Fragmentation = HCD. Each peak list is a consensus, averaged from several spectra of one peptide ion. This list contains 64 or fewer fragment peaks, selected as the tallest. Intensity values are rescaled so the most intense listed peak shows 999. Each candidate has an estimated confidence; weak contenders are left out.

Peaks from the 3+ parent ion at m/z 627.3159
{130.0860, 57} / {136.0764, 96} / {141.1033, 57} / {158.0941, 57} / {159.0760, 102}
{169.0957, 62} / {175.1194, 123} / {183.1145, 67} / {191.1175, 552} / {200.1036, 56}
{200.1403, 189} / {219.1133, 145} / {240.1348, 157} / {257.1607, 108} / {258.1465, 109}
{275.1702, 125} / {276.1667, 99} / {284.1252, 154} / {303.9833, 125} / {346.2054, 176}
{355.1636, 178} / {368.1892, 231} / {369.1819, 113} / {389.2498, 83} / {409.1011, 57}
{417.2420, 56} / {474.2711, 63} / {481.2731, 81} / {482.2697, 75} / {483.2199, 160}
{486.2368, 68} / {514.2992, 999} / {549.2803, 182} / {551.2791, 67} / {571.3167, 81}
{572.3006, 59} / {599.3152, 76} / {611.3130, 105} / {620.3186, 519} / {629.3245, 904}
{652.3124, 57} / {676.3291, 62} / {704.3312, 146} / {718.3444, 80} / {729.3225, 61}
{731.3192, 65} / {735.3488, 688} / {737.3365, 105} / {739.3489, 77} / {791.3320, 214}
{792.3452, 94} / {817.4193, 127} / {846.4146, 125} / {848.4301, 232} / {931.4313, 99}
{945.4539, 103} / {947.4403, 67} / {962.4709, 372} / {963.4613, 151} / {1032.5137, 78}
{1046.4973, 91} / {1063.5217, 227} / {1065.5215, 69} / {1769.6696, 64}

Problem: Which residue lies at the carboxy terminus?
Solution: Arginine, i.e. R.

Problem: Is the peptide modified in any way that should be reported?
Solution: Yes (carbamidomethylation on C14).

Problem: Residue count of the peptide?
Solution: Number of residues: 17.

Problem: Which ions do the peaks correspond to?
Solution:
mz,ion
175.12,y1
276.17,y2
389.25,y3
549.28,y4
620.32,y5
735.35,y6
848.43,y7
962.47,y8
1063.52,y9
219.11,b2
704.33,b7
817.42,b8
1032.51,b10
158.09,y1-NH3
945.45,y8-NH3
1046.50,y9-NH3
737.34,b14-H2O^2
191.12,a2
240.13,KE-H2O internal
258.15,KE internal
963.46,y8 isotope

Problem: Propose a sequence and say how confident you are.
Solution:
  AFGGKENITNLDAC[+57.0215]ITR (very high, 99%)

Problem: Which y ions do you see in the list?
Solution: y1, y2, y3, y4, y5, y6, y7, y8 and y9.

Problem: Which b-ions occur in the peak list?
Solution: b2, b7, b8 and b10.